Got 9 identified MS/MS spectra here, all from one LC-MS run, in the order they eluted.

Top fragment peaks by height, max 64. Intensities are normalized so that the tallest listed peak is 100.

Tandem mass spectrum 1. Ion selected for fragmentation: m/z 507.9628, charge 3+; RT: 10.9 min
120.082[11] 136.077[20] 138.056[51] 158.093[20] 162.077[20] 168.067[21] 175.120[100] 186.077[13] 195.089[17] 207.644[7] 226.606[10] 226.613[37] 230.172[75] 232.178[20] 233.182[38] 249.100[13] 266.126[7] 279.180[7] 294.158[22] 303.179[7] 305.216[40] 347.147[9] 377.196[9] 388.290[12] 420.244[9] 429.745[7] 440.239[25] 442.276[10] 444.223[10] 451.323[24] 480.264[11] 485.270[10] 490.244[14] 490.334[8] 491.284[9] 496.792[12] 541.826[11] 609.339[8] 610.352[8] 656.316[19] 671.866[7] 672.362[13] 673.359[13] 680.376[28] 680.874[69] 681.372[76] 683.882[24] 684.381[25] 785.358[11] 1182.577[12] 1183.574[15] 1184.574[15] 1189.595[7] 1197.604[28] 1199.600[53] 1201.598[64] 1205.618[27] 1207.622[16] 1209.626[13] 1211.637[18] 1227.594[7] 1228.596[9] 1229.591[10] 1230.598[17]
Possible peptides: {"[+304.2071]-K[+304.2071]ESEHQR": "highly likely"}
Calculated monoisotopic mass: 1520.8556 Da
Precursor mass error: +7.2 ppm
Bonds covered: 5 of 6
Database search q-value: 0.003
Protein: MICOS complex subunit Mic19 (Chchd3, Q9CRB9)
Species: Mus musculus
Explained peaks:
y(1)-NH3 158.09
y(1) 175.12
y(2) 303.18
whole tag 305.22
y(3) 440.24
b(4)^2 541.83
b(5)^2 610.35
y(5) 656.32
y(6) 785.36

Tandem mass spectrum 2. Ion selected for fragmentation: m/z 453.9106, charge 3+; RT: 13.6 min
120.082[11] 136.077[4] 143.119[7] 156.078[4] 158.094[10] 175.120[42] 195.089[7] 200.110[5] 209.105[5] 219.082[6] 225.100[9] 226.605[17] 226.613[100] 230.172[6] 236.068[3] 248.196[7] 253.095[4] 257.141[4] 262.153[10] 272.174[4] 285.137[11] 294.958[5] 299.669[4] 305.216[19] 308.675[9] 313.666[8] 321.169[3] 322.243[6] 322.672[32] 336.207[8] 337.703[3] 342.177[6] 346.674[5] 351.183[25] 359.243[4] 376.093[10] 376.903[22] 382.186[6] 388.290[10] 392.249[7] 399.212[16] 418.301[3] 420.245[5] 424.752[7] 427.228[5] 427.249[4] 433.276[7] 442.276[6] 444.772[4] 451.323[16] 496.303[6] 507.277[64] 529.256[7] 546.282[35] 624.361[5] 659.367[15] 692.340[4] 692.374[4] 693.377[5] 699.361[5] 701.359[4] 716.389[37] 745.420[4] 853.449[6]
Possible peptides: {"[+304.2071]-SDHGIFHSR": "almost certain"}
Calculated monoisotopic mass: 1358.7016 Da
Precursor mass error: +6.2 ppm
Bonds covered: 8 of 8
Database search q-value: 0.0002
Protein: F-BAR and double SH3 domains protein 1 (Fchsd1, Q6PFY1)
Species: Mus musculus
Explained peaks:
immonium F 120.08
y(1)-NH3 158.09
y(1) 175.12
int. HG 195.09
y(3)^2 200.11
int. HS 225.10
int. DH 253.10
int. FH-CO 257.14
y(2) 262.15
int. FH 285.14
whole tag 305.22
b(3)-H2O^2 313.67
b(3)^2 322.67
b(4)-H2O^2 342.18
b(4)^2 351.18
y(3)-NH3 382.19
b(1) 392.25
y(3) 399.21
y(7)^2 427.23
b(2) 507.28
y(4)-NH3 529.26
y(4) 546.28
y(5) 659.37
y(6)-NH3 699.36
b(4) 701.36
y(6) 716.39
y(7) 853.45

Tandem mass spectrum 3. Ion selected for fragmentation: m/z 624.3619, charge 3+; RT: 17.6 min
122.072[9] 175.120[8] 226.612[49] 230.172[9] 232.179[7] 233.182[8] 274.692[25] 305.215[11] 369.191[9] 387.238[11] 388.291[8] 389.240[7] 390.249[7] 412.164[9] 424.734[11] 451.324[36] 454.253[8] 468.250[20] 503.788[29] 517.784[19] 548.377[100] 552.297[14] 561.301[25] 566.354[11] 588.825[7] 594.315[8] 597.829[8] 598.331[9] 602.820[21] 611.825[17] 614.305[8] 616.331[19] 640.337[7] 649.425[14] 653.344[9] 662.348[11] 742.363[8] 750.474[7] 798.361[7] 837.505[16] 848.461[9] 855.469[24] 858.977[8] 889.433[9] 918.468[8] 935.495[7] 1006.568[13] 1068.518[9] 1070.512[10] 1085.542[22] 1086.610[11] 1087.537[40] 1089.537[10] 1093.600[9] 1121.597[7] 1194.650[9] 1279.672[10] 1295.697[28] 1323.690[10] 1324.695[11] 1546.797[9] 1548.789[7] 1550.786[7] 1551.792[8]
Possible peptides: {"[+304.2071]-RGNSESVSTTPK[+304.2071]": "highly likely"}
Calculated monoisotopic mass: 1870.0405 Da
Precursor mass error: +12.5 ppm
Bonds covered: 7 of 11
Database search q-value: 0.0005
Protein: Nuclear valosin-containing protein-like (Nvl, Q9DBY8)
Species: Mus musculus
Explained peaks:
y(2)^2 274.69
whole tag 305.22
b(5)^2 424.73
y(1) 451.32
b(6)^2 468.25
b(7)^2 517.78
y(2) 548.38
b(8)-H2O^2 552.30
b(8)^2 561.30
b(9)-H2O^2 602.82
b(9)^2 611.83
y(3) 649.43
b(10)-H2O^2 653.34
b(10)^2 662.35
y(4) 750.47
y(5) 837.51
b(5) 848.46
b(6)-NH3 918.47
b(6) 935.50
a(8) 1093.60
b(8) 1121.60
a(10) 1295.70
b(10) 1323.69
b(10) M+1 1324.70

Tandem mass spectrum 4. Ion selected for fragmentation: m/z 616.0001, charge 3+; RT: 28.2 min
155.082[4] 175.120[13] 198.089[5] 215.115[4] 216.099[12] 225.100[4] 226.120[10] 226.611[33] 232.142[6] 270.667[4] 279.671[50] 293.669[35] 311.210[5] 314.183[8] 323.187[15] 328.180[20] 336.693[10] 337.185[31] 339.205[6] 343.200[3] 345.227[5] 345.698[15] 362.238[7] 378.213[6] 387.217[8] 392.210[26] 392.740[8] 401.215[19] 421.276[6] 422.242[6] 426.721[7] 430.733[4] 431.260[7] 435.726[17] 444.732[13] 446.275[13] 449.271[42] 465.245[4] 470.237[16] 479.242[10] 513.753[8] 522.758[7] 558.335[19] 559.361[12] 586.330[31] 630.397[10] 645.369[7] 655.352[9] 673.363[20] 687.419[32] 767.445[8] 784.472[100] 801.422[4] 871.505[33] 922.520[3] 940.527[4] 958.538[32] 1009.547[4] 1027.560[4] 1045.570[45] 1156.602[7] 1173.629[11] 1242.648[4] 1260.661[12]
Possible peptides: {"[+304.2071]-GSHSQSSSPGALTLGR": "almost certain"}
Calculated monoisotopic mass: 1844.9665 Da
Precursor mass error: +6.5 ppm
Bonds covered: 15 of 15
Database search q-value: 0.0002
Protein: Synapsin-1 (Syn1, O88935)
Species: Mus musculus
Explained peaks:
int. PG 155.08
y(1) 175.12
int. SQ-H2O 198.09
y(2)-NH3 215.12
int. SQ 216.10
int. SH 225.10
int. PGA 226.12
y(2) 232.14
b(3)^2 293.67
b(4)-H2O^2 328.18
b(4)^2 337.19
int. PGAL 339.21
int. GALT 343.20
y(3) 345.23
b(1) 362.24
b(5)-H2O^2 392.21
y(8)^2 392.74
b(5)^2 401.22
a(2) 421.28
b(2)-H2O 431.26
b(6)-H2O^2 435.73
b(6)^2 444.73
y(4) 446.28
b(2) 449.27
b(7)-H2O^2 479.24
b(8)-H2O^2 522.76
a(3) 558.34
y(5) 559.36
b(3) 586.33
y(6) 630.40
a(4) 645.37
b(4)-H2O 655.35
b(4) 673.36
y(7) 687.42
y(8)-NH3 767.45
y(8) 784.47
b(5) 801.42
y(9) 871.51
y(10)-H2O 940.53
y(10) 958.54
y(11)-H2O 1027.56
y(11) 1045.57
y(12)-NH3 1156.60
y(12) 1173.63
y(13)-H2O 1242.65
y(13) 1260.66

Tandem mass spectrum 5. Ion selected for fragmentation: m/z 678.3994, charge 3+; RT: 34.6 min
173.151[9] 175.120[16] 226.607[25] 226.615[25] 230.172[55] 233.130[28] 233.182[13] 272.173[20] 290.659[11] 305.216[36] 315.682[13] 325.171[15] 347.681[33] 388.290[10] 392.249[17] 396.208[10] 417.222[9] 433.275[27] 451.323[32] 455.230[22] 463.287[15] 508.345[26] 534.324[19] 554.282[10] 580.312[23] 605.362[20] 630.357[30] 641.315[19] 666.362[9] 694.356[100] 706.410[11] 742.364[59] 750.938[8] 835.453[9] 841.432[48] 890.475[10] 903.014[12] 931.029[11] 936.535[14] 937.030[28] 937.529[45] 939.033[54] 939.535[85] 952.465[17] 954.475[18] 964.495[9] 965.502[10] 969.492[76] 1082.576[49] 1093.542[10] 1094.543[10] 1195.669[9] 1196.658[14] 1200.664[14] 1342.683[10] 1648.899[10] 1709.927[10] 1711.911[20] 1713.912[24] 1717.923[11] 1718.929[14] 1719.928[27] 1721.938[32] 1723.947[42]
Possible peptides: {"[+304.2071]-SAAATEEEK[+304.2071]GK[+304.2071]": "highly likely"}
Calculated monoisotopic mass: 2032.1622 Da
Precursor mass error: +7.0 ppm
Bonds covered: 10 of 10
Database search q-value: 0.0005
Protein: ATP-dependent RNA helicase DHX29 (Dhx29, Q6PGC1)
Species: Mus musculus
Explained peaks:
whole tag 305.22
b(1) 392.25
y(1) 451.32
b(2) 463.29
y(2) 508.35
b(3) 534.32
b(4) 605.36
b(5) 706.41
b(6) 835.45
b(7) 964.50
b(7) M+1 965.50
b(8) 1093.54
b(8) M+1 1094.54
Probable second peptide in the scan: [+304.2071]-QM[+15.9949]NPYIQVTSHQNR, 3+, precursor 679.35. Ions: y(1) 175.12, y(3) 417.22, y(4) 554.28, b(2) 580.31, y(5) 641.32, b(3) 694.36, y(6) 742.36, y(7) 841.43, b(5) 954.48, y(8) 969.49, y(9) 1082.58

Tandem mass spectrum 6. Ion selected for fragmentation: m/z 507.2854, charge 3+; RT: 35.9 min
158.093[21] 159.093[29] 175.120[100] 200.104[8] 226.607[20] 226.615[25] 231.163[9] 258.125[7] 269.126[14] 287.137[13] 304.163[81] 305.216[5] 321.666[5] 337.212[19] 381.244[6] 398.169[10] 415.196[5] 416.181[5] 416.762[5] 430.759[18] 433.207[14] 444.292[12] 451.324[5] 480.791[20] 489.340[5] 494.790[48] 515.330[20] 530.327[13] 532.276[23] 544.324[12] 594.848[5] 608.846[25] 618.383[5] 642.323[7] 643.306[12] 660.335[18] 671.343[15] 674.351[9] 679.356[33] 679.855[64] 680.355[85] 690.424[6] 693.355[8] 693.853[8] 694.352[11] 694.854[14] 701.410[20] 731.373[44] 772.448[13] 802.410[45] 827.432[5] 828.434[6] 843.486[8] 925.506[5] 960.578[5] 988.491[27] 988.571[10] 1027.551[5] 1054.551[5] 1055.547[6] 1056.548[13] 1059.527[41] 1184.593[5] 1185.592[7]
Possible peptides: {"[+304.2071]-RAWAAQVEER": "almost certain"}
Calculated monoisotopic mass: 1518.8228 Da
Precursor mass error: +7.6 ppm
Bonds covered: 9 of 9
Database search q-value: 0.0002
Protein: Coiled-coil domain-containing protein 177 (Ccdc177, Q3UHB8)
Species: Mus musculus
Explained peaks:
y(1)-NH3 158.09
immonium W 159.09
y(1) 175.12
int. AQ 200.10
b(1)^2 231.16
y(4)-NH3^2 258.13
y(2)-NH3 287.14
y(2) 304.16
whole tag 305.22
y(5)-H2O^2 321.67
y(3)-H2O 415.20
y(3)-NH3 416.18
b(5)^2 430.76
y(3) 433.21
b(6)^2 494.79
b(2)-NH3 515.33
y(4) 532.28
b(7)^2 544.32
b(8)^2 608.85
y(5)-H2O 642.32
y(5)-NH3 643.31
y(5) 660.34
b(3)-NH3 701.41
y(6) 731.37
b(4)-NH3 772.45
y(7) 802.41
b(5)-NH3 843.49
a(6) 960.58
y(8) 988.49
b(6) 988.57
y(9) 1059.53

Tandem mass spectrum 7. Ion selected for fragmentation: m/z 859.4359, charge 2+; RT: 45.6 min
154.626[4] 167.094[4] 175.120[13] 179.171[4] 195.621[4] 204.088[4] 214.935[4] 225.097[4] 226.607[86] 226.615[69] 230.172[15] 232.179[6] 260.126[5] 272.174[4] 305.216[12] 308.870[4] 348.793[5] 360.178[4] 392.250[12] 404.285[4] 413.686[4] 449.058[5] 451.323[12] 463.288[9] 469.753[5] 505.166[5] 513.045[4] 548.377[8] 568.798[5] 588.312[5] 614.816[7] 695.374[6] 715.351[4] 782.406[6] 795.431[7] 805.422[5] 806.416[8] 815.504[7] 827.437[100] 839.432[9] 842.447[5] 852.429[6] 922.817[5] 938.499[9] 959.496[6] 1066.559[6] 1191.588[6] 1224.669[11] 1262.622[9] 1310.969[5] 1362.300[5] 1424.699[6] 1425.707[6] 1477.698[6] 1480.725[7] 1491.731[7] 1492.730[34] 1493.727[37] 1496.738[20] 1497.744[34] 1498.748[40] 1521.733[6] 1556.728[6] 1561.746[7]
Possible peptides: {"[+304.2071]-SAMTSGVQSVM[+15.9949]GSR": "highly likely"}
Calculated monoisotopic mass: 1716.8459 Da
Precursor mass error: +6.6 ppm
Bonds covered: 8 of 13
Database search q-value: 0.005
Protein: Perilipin-3 (Plin3, Q9DBG5)
Species: Mus musculus
Explained peaks:
y(1) 175.12
whole tag 305.22
b(1) 392.25
b(2) 463.29
y(6)-CH4SO 588.31
b(4) 695.37
b(5) 782.41
precursor-CH4SO^2 827.44
b(6) 839.43
b(7) 938.50
y(10)-CH4SO 959.50
b(8) 1066.56
y(12)-CH4SO 1191.59
y(13)-CH4SO 1262.62

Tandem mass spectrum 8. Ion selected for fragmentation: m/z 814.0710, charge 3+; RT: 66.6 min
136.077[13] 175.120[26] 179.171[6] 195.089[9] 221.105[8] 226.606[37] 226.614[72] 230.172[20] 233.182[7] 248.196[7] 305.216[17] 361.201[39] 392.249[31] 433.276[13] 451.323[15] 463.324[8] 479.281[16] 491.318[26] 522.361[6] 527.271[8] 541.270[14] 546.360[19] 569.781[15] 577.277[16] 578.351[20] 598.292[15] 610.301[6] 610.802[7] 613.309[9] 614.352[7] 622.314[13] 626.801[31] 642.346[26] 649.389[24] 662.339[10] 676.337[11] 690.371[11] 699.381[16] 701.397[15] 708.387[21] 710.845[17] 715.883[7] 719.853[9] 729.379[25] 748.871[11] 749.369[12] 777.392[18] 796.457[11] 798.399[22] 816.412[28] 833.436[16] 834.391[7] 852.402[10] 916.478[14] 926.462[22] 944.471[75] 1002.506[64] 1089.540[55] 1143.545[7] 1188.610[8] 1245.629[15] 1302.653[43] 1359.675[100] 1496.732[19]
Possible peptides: {"[+304.2071]-SSYSSQHGGGVSPQSLSEWR": "almost certain"}
Calculated monoisotopic mass: 2439.1740 Da
Precursor mass error: +7.0 ppm
Bonds covered: 16 of 19
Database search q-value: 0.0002
Protein: Membrane-associated phosphatidylinositol transfer protein 1 (Pitpnm1, O35954)
Species: Mus musculus
Explained peaks:
immonium Y 136.08
y(1) 175.12
int. HG 195.09
whole tag 305.22
y(2) 361.20
b(1) 392.25
b(2) 479.28
b(7)^2 541.27
b(8)^2 569.78
y(4) 577.28
b(9)^2 598.29
a(3) 614.35
b(10)^2 626.80
b(3) 642.35
b(11)^2 676.34
b(12)-H2O^2 710.85
b(12)^2 719.85
b(4) 729.38
y(14)^2 748.87
y(14)^2 M+1 749.37
y(6) 777.39
b(5)-H2O 798.40
b(5) 816.41
a(6) 916.48
b(6)-H2O 926.46
b(6) 944.47
y(8) 1002.51
y(9) 1089.54
y(10) 1188.61
y(11) 1245.63
y(12) 1302.65
y(13) 1359.68
y(14) 1496.73

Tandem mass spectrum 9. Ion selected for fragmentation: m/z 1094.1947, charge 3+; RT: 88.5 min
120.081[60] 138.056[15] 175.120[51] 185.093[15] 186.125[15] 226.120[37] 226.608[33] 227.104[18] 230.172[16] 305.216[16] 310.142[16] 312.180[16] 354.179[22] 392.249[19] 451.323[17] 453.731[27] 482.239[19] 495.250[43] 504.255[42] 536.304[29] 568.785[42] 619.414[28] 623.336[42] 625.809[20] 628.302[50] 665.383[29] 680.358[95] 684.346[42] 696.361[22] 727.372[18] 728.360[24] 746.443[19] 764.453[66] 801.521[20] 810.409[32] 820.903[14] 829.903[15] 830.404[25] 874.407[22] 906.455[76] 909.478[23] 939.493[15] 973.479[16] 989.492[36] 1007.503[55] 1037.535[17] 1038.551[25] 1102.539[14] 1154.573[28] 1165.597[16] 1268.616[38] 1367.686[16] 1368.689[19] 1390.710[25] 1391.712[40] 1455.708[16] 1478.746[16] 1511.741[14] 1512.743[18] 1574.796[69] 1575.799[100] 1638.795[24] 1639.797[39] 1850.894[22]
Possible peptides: {"[+304.2071]-SGSSGPETFNVGSMPSPQQQVM[+15.9949]VGQMHR": "almost certain"}
Calculated monoisotopic mass: 3279.5396 Da
Precursor mass error: +6.9 ppm
Bonds covered: 17 of 27
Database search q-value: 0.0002
Protein: Talin-2 (Tln2, Q71LX4)
Species: Mus musculus
Explained peaks:
immonium F 120.08
y(1) 175.12
whole tag 305.22
y(2) 312.18
int. PQQ 354.18
b(1) 392.25
int. PQQQ 482.24
b(3) 536.30
b(4) 623.34
y(5) 628.30
b(5) 680.36
y(6) 727.37
y(7)-CH4SO 810.41
y(7) 874.41
b(7) 906.46
y(8)-CH4SO 909.48
y(8) 973.48
b(8)-H2O 989.49
b(8) 1007.50
y(9)-CH4SO 1037.54
b(9) 1154.57
y(10)-CH4SO 1165.60
b(10) 1268.62
b(11) 1367.69
b(11) M+1 1368.69
y(12)-CH4SO 1390.71
y(12)-CH4SO M+1 1391.71
b(13) 1511.74
b(13) M+1 1512.74
y(14)-CH4SO 1574.80
y(14)-CH4SO M+1 1575.80
y(14) 1638.80
y(14) M+1 1639.80

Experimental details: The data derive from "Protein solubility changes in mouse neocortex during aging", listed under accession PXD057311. Organism of origin: Mus musculus. The study examines how protein solubility changes in mouse neocortex during aging, profiling the insoluble proteome (insolubilome) as a readout of proteostasis. Neocortex tissue fractions from mice of different ages were labelled with 18-plex TMT, pooled and fractionated, so every run contains all conditions. Sample conditions: run type: fraction series; material: neocortex; fraction: basic pH fraction 64. Enzyme used for proteolysis: trypsin. The spectra come from Orbitrap Exploris 480, and fragmentation was by HCD.